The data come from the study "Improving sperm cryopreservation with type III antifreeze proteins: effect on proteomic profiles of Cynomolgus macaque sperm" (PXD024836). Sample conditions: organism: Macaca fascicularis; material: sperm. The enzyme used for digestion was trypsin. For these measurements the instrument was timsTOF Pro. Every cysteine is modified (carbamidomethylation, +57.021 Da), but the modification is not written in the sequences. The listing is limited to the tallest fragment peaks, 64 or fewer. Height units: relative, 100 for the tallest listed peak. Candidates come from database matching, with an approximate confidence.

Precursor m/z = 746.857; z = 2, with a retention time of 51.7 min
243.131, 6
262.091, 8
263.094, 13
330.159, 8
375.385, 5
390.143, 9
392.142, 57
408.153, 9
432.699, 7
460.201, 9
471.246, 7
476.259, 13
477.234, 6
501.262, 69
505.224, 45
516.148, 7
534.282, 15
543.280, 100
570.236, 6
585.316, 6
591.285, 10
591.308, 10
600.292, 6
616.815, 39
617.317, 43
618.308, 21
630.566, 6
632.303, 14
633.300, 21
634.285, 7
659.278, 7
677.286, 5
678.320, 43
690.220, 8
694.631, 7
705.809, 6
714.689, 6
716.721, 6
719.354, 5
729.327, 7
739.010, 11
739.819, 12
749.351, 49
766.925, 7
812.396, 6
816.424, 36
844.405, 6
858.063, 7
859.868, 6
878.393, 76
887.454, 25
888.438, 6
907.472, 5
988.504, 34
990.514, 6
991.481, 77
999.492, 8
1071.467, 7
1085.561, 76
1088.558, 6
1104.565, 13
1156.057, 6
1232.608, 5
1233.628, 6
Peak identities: {"y5": 501.262, "y6 +M": 632.303, "y8 +AL": 816.424, "y9 +A": 887.454, "y10 +T": 988.504, "y11 +P": 1085.561, "y11++": 543.280, "y12 +F": 1232.608, "y12++": 616.815, "b3 +EMF": 408.153, "b6 +PTA": 677.286, "y3-NH3": 330.159, "y11-H2O++": 534.282, "b3-H2O": 390.143, "b6-H2O": 659.278, "y12++ isotope": 617.317}
Matches: {"EMFPTAALMPGAEK": "99%"}
PTMs: none
Theoretical neutral mass: 1491.7102 Da
Bonds covered: 7 of 13
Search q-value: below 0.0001